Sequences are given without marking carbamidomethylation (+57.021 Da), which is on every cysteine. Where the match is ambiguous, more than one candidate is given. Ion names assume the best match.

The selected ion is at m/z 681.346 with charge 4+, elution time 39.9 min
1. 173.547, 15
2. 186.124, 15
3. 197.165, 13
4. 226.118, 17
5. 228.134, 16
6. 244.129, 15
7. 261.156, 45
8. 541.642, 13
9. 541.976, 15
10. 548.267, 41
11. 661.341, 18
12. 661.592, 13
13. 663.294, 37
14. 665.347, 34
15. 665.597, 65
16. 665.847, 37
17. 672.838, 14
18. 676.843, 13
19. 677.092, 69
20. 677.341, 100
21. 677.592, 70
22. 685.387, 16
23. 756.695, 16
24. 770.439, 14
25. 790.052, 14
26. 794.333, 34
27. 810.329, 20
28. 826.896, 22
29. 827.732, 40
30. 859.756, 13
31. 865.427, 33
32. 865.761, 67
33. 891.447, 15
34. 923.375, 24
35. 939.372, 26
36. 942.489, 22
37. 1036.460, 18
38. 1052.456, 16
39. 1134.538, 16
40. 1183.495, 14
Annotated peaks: y2 (261.156), y5 (548.267), y6 (663.294), y7 (810.329), y8 (939.372), y9 (1052.456), y22(3+) (865.427), y2-17 (244.129), prec-64(4+) (665.347), prec-18(4+) (676.843), prec-17(4+) (677.092), prec-64(4+) isotope (665.597), prec-64(4+) 2nd isotope (665.847), prec-17(4+) isotope (677.341), prec-17(4+) 2nd isotope (677.592), y22(3+) isotope (865.761)
Peptide: KVNVVEQEKIDKLM[Oxidation]IEM[Oxidation]DGTENK
Match confidence: good
Runners-up: -
Mods: oxidation on M14 and oxidation on M17; Molecular formula: C114H196N30O42S2; Theoretical neutral mass: 2721.3565 Da; Intensity explained: 62%; Bond coverage: 7 of 22; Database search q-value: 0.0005; Observed mass: 2721.355 Da

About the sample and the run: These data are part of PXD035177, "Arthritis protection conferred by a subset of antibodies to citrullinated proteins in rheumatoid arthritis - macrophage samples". The sample is from Mus musculus. Sample conditions: material: macrophage protein extract; treatment: LPS stimulation overnight; dose: 500 ng/ml LPS; extract: immunoprecipitation with biotinylated monoclonal antibody. The protease used was trypsin. Mass spectrometer Orbitrap Fusion Lumos, fragmentation HCD.